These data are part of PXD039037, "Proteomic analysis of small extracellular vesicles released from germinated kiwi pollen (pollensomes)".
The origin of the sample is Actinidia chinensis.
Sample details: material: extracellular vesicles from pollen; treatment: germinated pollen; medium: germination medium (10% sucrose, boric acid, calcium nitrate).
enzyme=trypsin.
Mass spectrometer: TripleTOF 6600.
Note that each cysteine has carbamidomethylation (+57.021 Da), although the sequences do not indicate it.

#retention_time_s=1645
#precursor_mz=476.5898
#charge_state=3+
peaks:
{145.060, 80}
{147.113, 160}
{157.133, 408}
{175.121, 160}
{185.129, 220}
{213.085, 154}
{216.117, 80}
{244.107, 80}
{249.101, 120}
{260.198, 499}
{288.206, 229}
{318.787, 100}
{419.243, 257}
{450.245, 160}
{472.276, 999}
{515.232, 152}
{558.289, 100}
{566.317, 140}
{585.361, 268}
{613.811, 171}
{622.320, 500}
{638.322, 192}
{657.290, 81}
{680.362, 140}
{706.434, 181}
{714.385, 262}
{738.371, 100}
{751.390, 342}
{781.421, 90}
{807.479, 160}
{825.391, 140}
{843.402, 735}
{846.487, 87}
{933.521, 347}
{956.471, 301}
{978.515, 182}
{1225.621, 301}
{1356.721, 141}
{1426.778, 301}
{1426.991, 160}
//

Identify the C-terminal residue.
That is lysine (K).

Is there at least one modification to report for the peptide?
Negative.

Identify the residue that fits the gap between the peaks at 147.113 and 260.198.
A gap of 113.085 fits leucine or isoleucine (L/I), residue mass 113.084.

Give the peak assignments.
y1 = 147.113, a2 = 157.133, b2 = 185.129, internal PD = 213.085, y2 = 260.198, b4 = 450.245, y4 = 472.276, y9++ = 558.289, y5 = 585.361, y10-NH3++ = 613.811, y10++ = 622.320, prec++ = 714.385, b7-H2O = 825.391, b7 = 843.402, b8 = 956.471, y8 = 978.515, y10-H2O = 1225.621, y11 = 1356.721

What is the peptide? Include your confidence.
- ALQHYTELPDIK (prob. 99%)

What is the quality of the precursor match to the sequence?
Calc. m/z 476.5892, error +1.4 ppm.

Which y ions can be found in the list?
y1, y2, y4, y5, y8, y9, y10 and y11.

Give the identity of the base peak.
The ion observed at m/z 472.276 is y4. It represents the last 4 residues (PDIK), charge 1+.

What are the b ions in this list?
b2, b4, b7 and b8.